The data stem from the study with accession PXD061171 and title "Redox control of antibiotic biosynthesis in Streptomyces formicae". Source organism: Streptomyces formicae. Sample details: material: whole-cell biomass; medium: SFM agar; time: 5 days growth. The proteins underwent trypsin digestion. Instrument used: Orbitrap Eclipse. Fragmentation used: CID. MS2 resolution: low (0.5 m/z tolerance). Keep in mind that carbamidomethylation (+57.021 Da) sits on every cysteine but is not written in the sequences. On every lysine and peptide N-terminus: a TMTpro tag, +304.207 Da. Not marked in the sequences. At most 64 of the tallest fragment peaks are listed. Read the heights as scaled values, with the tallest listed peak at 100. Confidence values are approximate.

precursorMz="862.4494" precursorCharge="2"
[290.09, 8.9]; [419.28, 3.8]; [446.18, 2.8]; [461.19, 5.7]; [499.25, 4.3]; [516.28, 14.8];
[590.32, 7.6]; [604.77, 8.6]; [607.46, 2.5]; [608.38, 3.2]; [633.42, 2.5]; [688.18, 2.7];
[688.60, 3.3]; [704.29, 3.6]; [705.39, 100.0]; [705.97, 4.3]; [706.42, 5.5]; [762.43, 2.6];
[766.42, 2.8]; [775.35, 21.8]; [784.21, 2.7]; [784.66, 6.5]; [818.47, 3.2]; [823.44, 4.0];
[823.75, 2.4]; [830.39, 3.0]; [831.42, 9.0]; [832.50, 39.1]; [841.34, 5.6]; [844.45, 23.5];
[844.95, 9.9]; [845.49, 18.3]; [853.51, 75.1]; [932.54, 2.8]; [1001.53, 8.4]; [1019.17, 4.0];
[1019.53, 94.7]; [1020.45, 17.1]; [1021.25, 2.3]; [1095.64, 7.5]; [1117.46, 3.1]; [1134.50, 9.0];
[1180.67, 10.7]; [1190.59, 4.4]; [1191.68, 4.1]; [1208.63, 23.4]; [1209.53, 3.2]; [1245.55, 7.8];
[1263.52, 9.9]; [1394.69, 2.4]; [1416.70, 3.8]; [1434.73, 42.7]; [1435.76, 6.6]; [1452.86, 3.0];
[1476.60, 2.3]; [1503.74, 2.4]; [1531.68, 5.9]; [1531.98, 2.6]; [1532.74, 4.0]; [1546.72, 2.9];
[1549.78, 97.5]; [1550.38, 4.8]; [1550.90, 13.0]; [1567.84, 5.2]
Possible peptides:
- REDGIGYIPEDR (99%)
Mods: only the fixed ones
Molecular formula: C68[13C]7H119N19[15N]2O25
Precursor error: -1.1 ppm
Matched intensity: 75%
Observed mass: 1722.884 Da
Order taken from the database: I5-G6
Peak assignments: 290.09 is y2, 419.28 is y3, 461.19 is b1, 499.25 is y4-NH3, 516.28 is y4, 590.32 is b2, 604.77 is b8²⁺, 705.39 is b3, 762.43 is b4, 775.35 is y6-NH3 or b11²⁺, 831.42 is y7-H2O, 853.51 is precursor-H2O²⁺, 932.54 is b6, 1001.53 is y9-H2O, 1019.53 is y9, 1020.45 is y9 13C, 1095.64 is b7, 1117.46 is y10-NH3, 1134.50 is y10, 1180.67 is a8, 1190.59 is b8-H2O, 1208.63 is b8, 1209.53 is b8 13C, 1245.55 is y11-H2O, 1263.52 is y11, 1416.70 is b10-H2O, 1434.73 is b10, 1435.76 is b10 13C, 1531.68 is b11-H2O, 1549.78 is b11